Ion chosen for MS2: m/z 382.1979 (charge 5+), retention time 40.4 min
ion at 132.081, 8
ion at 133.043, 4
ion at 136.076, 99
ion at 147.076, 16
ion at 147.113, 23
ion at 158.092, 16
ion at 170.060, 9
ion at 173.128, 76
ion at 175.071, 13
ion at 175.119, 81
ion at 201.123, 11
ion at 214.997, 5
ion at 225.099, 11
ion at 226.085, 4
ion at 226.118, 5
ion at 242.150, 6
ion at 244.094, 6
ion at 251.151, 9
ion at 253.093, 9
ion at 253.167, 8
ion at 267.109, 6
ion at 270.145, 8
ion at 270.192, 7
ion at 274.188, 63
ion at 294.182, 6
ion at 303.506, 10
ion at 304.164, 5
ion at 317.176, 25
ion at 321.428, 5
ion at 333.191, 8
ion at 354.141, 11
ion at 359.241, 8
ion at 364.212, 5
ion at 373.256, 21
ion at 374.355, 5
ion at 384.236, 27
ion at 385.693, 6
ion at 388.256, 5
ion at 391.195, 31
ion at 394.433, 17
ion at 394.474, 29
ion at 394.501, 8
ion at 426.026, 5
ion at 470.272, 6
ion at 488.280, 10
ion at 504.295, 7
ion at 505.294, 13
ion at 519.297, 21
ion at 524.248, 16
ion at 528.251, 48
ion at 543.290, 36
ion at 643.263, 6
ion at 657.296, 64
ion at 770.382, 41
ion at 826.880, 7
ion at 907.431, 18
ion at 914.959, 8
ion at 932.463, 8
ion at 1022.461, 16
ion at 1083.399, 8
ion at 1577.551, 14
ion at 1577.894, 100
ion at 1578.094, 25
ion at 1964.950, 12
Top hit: ISSLQDKLDHLEHSER 0.99
Modified residues: none
Chemical formula: C80H131N25O29
Error: -0.7 ppm
Explained intensity: 35%
Bond coverage: 9 of 15
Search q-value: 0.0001
Protein match: MICOS complex subunit MIC60 (A0A3Q0KGG3)
Taxon: Schistosoma mansoni
Residues whose order the peaks leave open: I1-S2, S3-L8
Matched peaks: 175.119 y1, 304.164 y2, 391.195 y3, 528.251 y4, 657.296 y5, 770.382 y6, 385.693 y6²⁺, 907.431 y7, 1022.461 y8, 201.123 b2, 158.092 y1-NH3, 270.145 b3-H2O, 173.128 a2, 354.141 internal-EHS

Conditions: Derived from Schistosoma mansoni. Experimental condition: material: esophageal fragment; time: adult, 45 days after mouse infection. The protease here was trypsin.